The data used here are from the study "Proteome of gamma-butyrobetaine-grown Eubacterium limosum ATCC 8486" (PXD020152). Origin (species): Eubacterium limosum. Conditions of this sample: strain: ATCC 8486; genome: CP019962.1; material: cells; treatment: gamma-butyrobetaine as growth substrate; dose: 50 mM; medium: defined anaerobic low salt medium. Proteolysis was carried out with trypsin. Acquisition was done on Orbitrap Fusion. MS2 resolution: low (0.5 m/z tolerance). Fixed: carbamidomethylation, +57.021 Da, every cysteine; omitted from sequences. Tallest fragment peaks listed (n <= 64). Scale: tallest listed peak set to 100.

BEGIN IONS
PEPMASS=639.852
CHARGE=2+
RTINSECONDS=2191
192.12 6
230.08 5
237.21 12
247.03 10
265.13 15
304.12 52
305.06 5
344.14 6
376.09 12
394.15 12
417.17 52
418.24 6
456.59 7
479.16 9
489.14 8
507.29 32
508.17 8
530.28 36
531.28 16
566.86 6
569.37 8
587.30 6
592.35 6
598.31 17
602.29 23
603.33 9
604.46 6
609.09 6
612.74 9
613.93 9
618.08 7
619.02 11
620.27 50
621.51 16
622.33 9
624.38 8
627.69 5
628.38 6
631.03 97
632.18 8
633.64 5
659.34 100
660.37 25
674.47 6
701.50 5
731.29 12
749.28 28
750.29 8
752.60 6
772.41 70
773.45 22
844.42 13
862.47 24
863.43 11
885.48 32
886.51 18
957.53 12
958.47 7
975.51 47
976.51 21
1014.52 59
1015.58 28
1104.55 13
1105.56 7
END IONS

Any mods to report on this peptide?
No, none to report.

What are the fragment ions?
{"237.21": "a2", "247.03": "b2-H2O", "265.13": "b2", "304.12": "y2", "376.09": "b3-H2O", "394.15": "b3", "417.17": "y3", "418.24": "y3 isotope", "479.16": "a4", "489.14": "b4-H2O", "507.29": "b4", "508.17": "b4 isotope", "530.28": "y4", "531.28": "y4 isotope", "592.35": "a5", "602.29": "b5-H2O", "603.33": "b5-H2O isotope", "620.27": "b5", "631.03": "parent-H2O 2+", "659.34": "y5", "660.37": "y5 isotope", "731.29": "b6-H2O", "749.28": "b6", "750.29": "b6 isotope", "772.41": "y6", "773.45": "y6 isotope", "844.42": "b7-H2O", "862.47": "b7", "863.43": "b7 isotope", "885.48": "y7", "886.51": "y7 isotope", "957.53": "b8-H2O", "958.47": "b8-H2O isotope", "975.51": "b8", "976.51": "b8 isotope", "1014.52": "y8", "1015.58": "y8 isotope", "1104.55": "b9", "1105.56": "b9 isotope"}

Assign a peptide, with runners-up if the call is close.
YTELLELLER (prob. 99%)